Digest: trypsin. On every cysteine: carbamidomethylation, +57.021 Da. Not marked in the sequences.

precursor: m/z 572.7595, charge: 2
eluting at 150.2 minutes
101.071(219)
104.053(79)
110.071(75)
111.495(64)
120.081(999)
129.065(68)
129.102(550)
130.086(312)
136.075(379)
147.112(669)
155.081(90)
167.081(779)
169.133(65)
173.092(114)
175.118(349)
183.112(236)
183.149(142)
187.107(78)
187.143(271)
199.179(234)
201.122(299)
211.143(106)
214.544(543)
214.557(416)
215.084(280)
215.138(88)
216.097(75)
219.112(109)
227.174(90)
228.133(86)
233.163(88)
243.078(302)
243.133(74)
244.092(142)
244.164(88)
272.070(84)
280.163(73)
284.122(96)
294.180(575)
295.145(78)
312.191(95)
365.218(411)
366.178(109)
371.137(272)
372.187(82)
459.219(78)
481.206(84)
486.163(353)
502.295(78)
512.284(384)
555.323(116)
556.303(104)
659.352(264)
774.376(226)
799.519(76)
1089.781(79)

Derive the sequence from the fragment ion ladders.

The precursor at m/z 572.7595 with charge 2+ has a neutral mass of 1143.504 Da.

y ions in order from the C-terminus, measured from water plus a proton (19.018):
y1 147.112: +128.094 = K
y2 294.180: +147.068 = F
y3 365.218: +71.038 = A
y4 512.284: +147.066 = F
y5 659.352: +147.068 = F
y6 774.376: +115.024 = D
How far from the last y ion to MH+? 370.14 = a gap, not read here

In the b series, reading runs from the N-terminus and begins at a proton (1.007):
b? 243.078: +242.071 = a gap, not read here
b? 371.137: +128.059 = Q
b? 486.163: +115.026 = D

Sequence with mass gaps: <gap 242.071>QDFFAFK.

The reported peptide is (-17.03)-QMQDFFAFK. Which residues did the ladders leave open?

(-17.03)-QM accounts for the 242.071 gap (calc. 242.073).
Whole peptide: calculated 1143.506 Da, measured 1143.504.

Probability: 99%
Assigned peaks:
* 101.07 = Q immonium
* 104.05 = M immonium
* 120.08 = F immonium
* 129.10 = y1-H2O
* 130.09 = y1-NH3
* 147.11 = y1
* 215.08 = a2
* 216.10 = internal QD-CO
* 219.11 = internal FA
* 243.08 = b2
* 244.09 = internal QD
* 294.18 = y2
* 295.15 = internal FF
* 365.22 = y3
* 366.18 = internal FFA
* 371.14 = b3
* 481.21 = internal DFFA
* 486.16 = b4
* 512.28 = y4
* 659.35 = y5
* 774.38 = y6